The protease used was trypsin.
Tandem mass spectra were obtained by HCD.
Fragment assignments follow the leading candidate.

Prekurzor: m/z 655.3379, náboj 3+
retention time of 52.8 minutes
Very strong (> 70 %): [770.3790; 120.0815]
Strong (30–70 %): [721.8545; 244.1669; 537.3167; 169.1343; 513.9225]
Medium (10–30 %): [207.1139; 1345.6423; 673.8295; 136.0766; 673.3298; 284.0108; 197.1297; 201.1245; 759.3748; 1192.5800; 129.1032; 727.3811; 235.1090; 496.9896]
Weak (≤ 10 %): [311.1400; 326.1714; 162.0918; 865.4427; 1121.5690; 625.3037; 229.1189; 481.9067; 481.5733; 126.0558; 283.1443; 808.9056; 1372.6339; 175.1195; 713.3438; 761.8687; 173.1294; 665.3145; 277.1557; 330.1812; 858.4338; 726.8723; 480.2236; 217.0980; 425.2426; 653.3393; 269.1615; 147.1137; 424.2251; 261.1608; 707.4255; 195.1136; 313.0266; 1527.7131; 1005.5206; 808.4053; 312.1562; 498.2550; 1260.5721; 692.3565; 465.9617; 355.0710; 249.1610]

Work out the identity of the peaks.
175.1195,y1
498.2550,y3
759.3748,y5
858.4338,y6
1005.5206,y7
1345.6423,y10
673.3298,y10^2+
721.8545,y11^2+
770.3790,y12^2+
229.1189,b2
326.1714,b3
425.2426,b4
713.3438,y11-NH3^2+
761.8687,y12-NH3^2+
201.1245,a2
169.1343,PV-CO internal
195.1136,PP internal
197.1297,PV internal
312.1562,DPV internal
120.0815,Imm-F
673.8295,y10^2+ M+1

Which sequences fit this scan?
IDPVPPPNEFVFNHWR (confident)

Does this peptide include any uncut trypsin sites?
None.